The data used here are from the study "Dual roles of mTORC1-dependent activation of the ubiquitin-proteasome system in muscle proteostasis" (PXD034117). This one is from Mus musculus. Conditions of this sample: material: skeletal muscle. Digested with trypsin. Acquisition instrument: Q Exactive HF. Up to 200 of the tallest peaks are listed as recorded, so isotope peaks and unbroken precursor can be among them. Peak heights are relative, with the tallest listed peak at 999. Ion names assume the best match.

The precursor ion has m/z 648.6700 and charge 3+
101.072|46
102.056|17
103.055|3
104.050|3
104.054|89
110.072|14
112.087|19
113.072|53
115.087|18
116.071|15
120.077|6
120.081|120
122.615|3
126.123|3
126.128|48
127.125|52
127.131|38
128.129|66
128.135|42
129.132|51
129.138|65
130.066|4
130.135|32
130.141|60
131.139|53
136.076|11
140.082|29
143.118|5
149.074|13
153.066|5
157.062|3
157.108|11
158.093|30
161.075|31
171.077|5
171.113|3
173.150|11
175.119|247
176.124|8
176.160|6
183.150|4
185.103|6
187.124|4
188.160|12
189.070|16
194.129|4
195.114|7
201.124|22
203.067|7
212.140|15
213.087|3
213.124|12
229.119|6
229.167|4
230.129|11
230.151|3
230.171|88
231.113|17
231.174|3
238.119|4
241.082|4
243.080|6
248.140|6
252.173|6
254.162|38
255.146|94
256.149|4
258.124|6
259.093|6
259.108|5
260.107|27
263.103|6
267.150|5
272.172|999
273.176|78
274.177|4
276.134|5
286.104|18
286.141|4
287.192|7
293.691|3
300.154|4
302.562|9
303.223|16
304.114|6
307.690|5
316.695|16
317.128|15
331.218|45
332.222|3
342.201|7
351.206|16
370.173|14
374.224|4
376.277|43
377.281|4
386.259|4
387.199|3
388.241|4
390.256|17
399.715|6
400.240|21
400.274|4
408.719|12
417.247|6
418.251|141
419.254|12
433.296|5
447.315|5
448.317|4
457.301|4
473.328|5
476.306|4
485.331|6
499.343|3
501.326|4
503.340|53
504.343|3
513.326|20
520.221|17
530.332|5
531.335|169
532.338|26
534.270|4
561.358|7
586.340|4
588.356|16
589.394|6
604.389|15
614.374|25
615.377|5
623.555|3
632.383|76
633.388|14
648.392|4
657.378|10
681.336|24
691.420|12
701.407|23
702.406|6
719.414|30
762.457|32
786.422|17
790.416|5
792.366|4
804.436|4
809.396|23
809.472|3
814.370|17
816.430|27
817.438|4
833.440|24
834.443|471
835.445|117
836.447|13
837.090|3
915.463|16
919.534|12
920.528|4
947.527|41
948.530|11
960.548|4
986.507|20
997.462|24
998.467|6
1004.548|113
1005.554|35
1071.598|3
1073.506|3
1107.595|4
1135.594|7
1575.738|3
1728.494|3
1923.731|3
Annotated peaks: 175.12 -> y1+, 272.17 -> y2+, 387.20 -> y3+, 534.27 -> y4+, 681.34 -> y5+, 809.40 -> y6+, 997.46 -> y8+, 331.22 -> b1+, 418.25 -> b2+, 531.34 -> b3+, 632.38 -> b4+, 719.41 -> b5+, 834.44 -> b6+, 947.53 -> b7+, 1004.55 -> b8+, 1135.59 -> b9+, 157.11 -> y1-H2O+, 158.09 -> y1-NH3+, 254.16 -> y2-H2O+, 255.15 -> y2-NH3+, 370.17 -> y3-NH3+, 792.37 -> y6-NH3+, 400.24 -> b2-H2O+, 513.33 -> b3-H2O+, 614.37 -> b4-H2O+, 701.41 -> b5-H2O+, 816.43 -> b6-H2O+, 303.22 -> a1+, 390.26 -> a2+, 503.34 -> a3+, 604.39 -> a4+, 691.42 -> a5+, 919.53 -> a7+, 1107.60 -> a9+, 143.12 -> IG-CO internal, 161.08 -> GM-CO internal, 171.11 -> IG internal, 189.07 -> GM internal, 201.12 -> SI internal, 203.07 -> SD internal, 213.09 -> DP internal, 229.12 -> DI internal, 248.14 -> QF-CO internal, 260.11 -> MQ internal, 263.10 -> FD internal, 276.13 -> QF internal, 286.10 -> TSD-H2O internal, 286.14 -> DIG internal, 304.11 -> TSD internal, 317.13 -> GMQ internal, 101.07 -> Imm-Q, 104.05 -> Imm-M, 112.09 -> Imm-R-NH3, 120.08 -> Imm-F, 230.17 -> intact tag, 126.12 -> reporter ion, 126.13 -> reporter ion, 127.13 -> reporter ion, 127.13 -> reporter ion, 128.13 -> reporter ion, 128.14 -> reporter ion, 129.13 -> reporter ion, 129.14 -> reporter ion, 130.14 -> reporter ion, 130.14 -> reporter ion, 131.14 -> reporter ion, 176.12 -> y1+ isotope, 231.17 -> intact tag isotope, 256.15 -> y2-NH3+ isotope, 273.18 -> y2+ isotope, 274.18 -> y2+ 2nd isotope, 332.22 -> b1+ isotope, 419.25 -> b2+ isotope, 504.34 -> a3+ isotope, 532.34 -> b3+ isotope, 615.38 -> b4-H2O+ isotope, 633.39 -> b4+ isotope, 702.41 -> b5-H2O+ isotope, 817.44 -> b6-H2O+ isotope, 835.45 -> b6+ isotope, 836.45 -> b6+ 2nd isotope, 948.53 -> b7+ isotope, 998.47 -> y8+ isotope, 1005.55 -> b8+ isotope
Interpretation: [TMT6plex]-TSITSDIGMQFFDPR (confidence 0.90)
Mods: a TMT 6/10/11-plex tag on the N-terminus
Precursor error: +11.3 ppm
Share of listed intensity explained: 84%
Backbone bonds with an ion: 14 of 14
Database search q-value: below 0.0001
Measured neutral mass: 1942.988 Da